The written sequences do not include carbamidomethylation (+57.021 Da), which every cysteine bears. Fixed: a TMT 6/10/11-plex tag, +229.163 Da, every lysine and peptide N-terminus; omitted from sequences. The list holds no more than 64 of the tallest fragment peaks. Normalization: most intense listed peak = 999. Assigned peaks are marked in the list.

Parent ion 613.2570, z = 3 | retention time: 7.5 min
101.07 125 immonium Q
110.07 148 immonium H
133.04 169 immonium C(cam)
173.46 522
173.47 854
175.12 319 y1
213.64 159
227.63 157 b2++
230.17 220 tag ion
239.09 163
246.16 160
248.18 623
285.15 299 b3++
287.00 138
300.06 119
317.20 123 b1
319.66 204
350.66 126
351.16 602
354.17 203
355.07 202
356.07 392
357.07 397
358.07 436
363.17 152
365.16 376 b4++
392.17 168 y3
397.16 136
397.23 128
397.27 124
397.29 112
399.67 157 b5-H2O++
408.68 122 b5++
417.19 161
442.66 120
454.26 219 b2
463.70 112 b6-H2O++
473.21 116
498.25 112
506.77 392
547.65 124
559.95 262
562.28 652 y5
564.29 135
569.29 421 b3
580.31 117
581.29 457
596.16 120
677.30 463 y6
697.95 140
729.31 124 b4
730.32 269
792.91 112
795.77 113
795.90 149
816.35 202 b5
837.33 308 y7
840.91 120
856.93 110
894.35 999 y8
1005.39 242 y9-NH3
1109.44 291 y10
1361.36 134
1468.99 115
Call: SHDCSQGCDGLGCR, confident, 99%
Share of listed intensity explained: 41% | Backbone bonds with an ion: 11 of 13 | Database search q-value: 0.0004 | From protein: VWFA domain-containing protein (CTHT_0037450, G0S7Y5) | Protein positions: 76-89 | Taxon: Chaetomium thermophilum | Measured neutral mass: 1836.749 Da | Residues whose order the peaks leave open: G10-L11, G12-C13

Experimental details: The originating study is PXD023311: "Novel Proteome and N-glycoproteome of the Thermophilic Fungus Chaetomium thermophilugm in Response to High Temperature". Species of origin: Thermochaetoides thermophila. Sample details: strain: CGMCC 3.17990; material: mycelium; medium: CCM medium; time: 3 days growth; temperature: 30, 50 and 55 °C mixed in one TMT set; fraction: 2. Proteins were subjected to digestion with trypsin. Run on Q Exactive Plus, fragmented with HCD.